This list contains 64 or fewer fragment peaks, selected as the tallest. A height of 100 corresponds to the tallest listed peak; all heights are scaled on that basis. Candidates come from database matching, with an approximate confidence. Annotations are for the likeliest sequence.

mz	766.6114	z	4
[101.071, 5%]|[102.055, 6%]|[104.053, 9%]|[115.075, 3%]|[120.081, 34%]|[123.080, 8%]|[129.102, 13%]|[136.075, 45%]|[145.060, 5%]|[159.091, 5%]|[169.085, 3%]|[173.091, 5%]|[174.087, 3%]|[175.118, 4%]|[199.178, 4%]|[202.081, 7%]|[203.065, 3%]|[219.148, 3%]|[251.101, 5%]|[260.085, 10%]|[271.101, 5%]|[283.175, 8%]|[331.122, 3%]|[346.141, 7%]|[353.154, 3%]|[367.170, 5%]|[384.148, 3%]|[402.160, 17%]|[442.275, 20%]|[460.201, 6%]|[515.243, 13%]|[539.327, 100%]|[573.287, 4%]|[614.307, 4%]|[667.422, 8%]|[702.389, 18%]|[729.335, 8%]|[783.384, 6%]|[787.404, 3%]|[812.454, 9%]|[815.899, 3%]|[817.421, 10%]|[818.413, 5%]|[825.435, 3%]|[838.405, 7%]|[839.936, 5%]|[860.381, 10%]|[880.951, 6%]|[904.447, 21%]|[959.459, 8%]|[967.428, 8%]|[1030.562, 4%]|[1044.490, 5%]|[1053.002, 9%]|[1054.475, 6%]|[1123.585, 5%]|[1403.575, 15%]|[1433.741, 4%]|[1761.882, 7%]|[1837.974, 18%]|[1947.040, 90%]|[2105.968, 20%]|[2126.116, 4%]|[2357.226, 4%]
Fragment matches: 539.327: y5, 136.075: imm(Y), 120.081: imm(F), 904.447: y8, 442.275: y4, 702.389: y6, 402.160: b5, 515.243: b6, 817.421: y7, 260.085: b3, 860.381: b9, 1053.002: y18(2+), 104.053: imm(M), 729.335: b8, 967.428: y16-NH3(2+), 346.141: internal VDM, 102.055: imm(E), 145.060: b2, 1044.490: y18-NH3(2+), 175.118: y1, 614.307: b7, 384.148: b5-H2O, 203.065: internal SD, 331.122: b4
Likeliest peptide: SGDAAIVDMVPGK[Crotonyl]PMC[Carbamidomethyl]VESFSDYPPLGR
Probability correct: 90%
Theoretical neutral mass: 3062.4188 Da
Precursor mass error: -0.7 ppm
Bonds covered: 15 of 27
Order not fixed by the main ion series: S1-G2, P11-F20, P25-G27

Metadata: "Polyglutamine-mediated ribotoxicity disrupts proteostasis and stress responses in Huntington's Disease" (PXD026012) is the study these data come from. The study covers Homo sapiens and Mus musculus. Conditions of this sample: method: HCD, Orbitrap MS/MS peak list (MaxQuant). Digest: trypsin. The software merged each recognised isotope cluster into one peak at charge 1.